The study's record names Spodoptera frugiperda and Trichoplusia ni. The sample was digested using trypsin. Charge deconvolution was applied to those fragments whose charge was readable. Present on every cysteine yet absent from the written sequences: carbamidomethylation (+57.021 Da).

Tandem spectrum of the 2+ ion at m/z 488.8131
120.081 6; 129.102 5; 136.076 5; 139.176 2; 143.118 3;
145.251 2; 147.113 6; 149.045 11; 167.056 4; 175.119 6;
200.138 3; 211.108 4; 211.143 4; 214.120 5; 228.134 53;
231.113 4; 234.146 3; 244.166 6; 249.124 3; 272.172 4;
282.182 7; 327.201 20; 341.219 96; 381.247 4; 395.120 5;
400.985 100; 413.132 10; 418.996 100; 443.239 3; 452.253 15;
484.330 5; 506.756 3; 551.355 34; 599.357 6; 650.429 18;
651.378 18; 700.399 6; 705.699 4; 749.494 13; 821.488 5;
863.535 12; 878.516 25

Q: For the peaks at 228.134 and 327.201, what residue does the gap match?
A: A gap of 99.067 fits valine (V), residue mass 99.068.

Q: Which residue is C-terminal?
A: It is lysine (K).

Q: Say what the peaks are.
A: 147.11 -> y1; 244.17 -> y2; 341.22 -> y3; 551.36 -> y5; 650.43 -> y6; 749.49 -> y7; 863.54 -> y8; 228.13 -> b2; 327.20 -> b3; 129.10 -> y1-H2O; 211.11 -> b2-NH3; 200.14 -> a2; 211.14 -> int PL; 214.12 -> int NV

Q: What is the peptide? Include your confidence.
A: LNVVPLPPK, 99%

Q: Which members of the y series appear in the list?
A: y1, y2, y3, y5, y6, y7 and y8.